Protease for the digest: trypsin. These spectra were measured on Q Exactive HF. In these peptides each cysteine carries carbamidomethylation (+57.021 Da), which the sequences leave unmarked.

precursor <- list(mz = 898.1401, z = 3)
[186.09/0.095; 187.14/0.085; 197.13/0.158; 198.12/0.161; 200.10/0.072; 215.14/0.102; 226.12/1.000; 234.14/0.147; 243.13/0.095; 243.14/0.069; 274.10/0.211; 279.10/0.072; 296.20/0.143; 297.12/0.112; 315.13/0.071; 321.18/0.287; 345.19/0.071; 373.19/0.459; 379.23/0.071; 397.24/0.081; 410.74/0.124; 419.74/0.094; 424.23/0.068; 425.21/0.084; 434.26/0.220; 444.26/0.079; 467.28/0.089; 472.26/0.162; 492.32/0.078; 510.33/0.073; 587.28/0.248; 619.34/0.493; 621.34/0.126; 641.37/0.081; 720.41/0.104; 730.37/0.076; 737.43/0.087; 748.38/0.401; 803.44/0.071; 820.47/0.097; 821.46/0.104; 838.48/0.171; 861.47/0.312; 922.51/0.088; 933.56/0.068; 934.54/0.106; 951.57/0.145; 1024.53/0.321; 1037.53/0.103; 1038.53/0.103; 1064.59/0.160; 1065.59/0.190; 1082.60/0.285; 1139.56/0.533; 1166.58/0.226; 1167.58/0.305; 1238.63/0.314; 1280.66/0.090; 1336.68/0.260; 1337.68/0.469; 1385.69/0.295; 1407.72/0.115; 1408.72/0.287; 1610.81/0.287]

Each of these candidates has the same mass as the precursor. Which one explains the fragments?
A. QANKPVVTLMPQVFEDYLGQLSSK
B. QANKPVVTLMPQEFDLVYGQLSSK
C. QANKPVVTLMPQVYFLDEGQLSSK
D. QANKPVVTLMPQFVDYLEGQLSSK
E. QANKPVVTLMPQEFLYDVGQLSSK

QANKPVVTLMPQFVDYLEGQLSSK, listed as D.

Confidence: secure
Assignments:
m/z 234.14: y2
m/z 321.18: y3
m/z 434.26: y4
m/z 619.34: y6
m/z 748.38: y7
m/z 861.47: y8
m/z 1024.53: y9
m/z 1139.56: y10
m/z 1238.63: y11
m/z 1385.69: y12
m/z 1610.81: y14
m/z 200.10: b2
m/z 737.43: b7
m/z 838.48: b8
m/z 419.74: b8 2+
m/z 951.57: b9
m/z 1082.60: b10
m/z 1037.53: b18 2+
m/z 730.37: y7-H2O
m/z 297.12: b3-NH3
m/z 424.23: b4-H2O
m/z 425.21: b4-NH3
m/z 621.34: b6-NH3
m/z 720.41: b7-NH3
m/z 820.47: b8-H2O
m/z 410.74: b8-H2O 2+
m/z 933.56: b9-H2O
m/z 467.28: b9-H2O 2+
m/z 1064.59: b10-H2O
m/z 186.09: int AN
m/z 187.14: int TL-CO
m/z 197.13: int PV
m/z 198.12: int PQ-CO
m/z 215.14: int TL
m/z 226.12: int PQ
m/z 243.13: int LE
m/z 243.14: int NK
m/z 279.10: int DY
m/z 296.20: int PVV
m/z 315.13: int EGQ
m/z 373.19: int PQF
m/z 397.24: int PVVT
m/z 472.26: int PQFV
m/z 587.28: int PQFVD
m/z 641.37: int PVVTLM